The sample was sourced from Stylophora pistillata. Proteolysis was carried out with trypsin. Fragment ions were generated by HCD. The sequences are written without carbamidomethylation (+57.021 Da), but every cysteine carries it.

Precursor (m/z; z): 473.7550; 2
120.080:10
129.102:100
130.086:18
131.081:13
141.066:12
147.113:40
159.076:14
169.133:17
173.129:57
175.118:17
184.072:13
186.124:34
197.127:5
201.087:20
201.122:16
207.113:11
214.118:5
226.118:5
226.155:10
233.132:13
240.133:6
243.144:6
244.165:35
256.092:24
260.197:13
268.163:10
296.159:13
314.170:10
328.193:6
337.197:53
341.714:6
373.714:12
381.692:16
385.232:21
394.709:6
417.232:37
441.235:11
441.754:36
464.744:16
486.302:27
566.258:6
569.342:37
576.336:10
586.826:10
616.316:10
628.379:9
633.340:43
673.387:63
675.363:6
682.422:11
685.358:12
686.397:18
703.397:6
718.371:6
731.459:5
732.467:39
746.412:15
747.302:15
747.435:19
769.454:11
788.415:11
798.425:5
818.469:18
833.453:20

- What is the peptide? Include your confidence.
  [Acetyl]-ASLM[Oxidation]NKPK [0.99]

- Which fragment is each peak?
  {"129.10": "y1-H2O+", "130.09": "y1-NH3+", "147.11": "y1+", "201.09": "b2+", "226.16": "y2-H2O+", "244.17": "y2+", "296.16": "b3-H2O+", "314.17": "b3+", "341.71": "y6-CH4SO++", "373.71": "y6++", "385.23": "y7-CH4SO++", "417.23": "y7++", "441.75": "parent-CH4SO++", "464.74": "parent-H2O++", "486.30": "y4+", "569.34": "y5-CH4SO+", "616.32": "y5-NH3+", "633.34": "y5+", "682.42": "y6-CH4SO+", "769.45": "y7-CH4SO+", "833.45": "y7+"}

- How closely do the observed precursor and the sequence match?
  The error is +0.1 ppm, given a calculated m/z of 473.7550.

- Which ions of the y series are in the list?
  y1, y2, y4, y5, y6 and y7.

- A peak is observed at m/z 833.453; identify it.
  The peak at m/z 833.453 is the ion y7+, which here means the last 7 residues (SLMNKPK), charge 1+.

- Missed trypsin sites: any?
  Missed sites: 0.